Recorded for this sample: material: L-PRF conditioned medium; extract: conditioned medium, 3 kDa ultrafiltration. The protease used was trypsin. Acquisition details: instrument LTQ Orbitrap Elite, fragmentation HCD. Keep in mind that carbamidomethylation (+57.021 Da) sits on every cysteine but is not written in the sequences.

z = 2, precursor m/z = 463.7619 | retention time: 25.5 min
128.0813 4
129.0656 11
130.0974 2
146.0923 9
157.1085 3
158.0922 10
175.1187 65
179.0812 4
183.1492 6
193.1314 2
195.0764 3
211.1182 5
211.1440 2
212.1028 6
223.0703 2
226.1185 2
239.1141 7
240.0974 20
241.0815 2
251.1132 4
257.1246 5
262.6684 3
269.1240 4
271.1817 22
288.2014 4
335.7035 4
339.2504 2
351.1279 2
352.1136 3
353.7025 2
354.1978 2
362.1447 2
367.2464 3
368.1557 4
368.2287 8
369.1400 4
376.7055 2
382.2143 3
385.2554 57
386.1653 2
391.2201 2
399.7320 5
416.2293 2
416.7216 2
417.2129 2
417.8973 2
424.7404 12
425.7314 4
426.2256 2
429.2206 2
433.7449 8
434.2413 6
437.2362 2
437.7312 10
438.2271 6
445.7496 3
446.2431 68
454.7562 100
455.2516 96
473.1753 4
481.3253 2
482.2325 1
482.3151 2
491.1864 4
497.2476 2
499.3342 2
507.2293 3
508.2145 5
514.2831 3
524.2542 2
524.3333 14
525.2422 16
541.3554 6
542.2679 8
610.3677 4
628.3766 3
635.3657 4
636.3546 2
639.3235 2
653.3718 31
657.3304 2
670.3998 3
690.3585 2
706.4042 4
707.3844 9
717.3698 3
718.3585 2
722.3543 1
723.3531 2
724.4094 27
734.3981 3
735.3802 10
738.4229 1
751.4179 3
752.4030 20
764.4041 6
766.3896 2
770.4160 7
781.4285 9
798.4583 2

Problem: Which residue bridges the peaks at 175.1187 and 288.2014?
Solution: Gap 113.0827: leucine or isoleucine (L/I), residue mass 113.0841.

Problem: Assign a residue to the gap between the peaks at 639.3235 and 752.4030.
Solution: The gap comes to 113.0795. The residue that fits is leucine or isoleucine (L/I), residue mass 113.0841.

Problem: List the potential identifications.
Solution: QQERPIR
Match probability: 0.99

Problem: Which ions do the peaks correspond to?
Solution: y1-H2O 157.1085; y1-NH3 158.0922; y1 175.1187; int PI-CO 183.1492; int PI 211.1440; b2-H2O 239.1141; b2-NH3 240.0974; b2 257.1246; y4-NH3^2 262.6684; y4^2 271.1817; y2 288.2014; y5^2 335.7035; y3-H2O 367.2464; b3-H2O 368.1557; y3-NH3 368.2287; b3-NH3 369.1400; b6^2 376.7055; y3 385.2554; b3 386.1653; y6-NH3^2 391.2201; y6^2 399.7320; parent-H2O^2 454.7562; parent-NH3^2 455.2516; b4-H2O 524.2542; y4-NH3 524.3333; b4-NH3 525.2422; y4 541.3554; b4 542.2679; b5 639.3235; y5-NH3 653.3718; y5 670.3998; a6 724.4094; b6-H2O 734.3981; b6-NH3 735.3802; b6 752.4030; y6-NH3 781.4285; y6 798.4583

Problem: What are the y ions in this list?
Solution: y1, y2, y3, y4, y5 and y6.

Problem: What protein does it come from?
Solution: Fibrinogen beta chain (FGB, P02675), residues 118 to 124.

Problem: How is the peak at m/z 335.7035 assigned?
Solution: m/z 335.7035 is y5^2: the last 5 residues (ERPIR), charge 2+.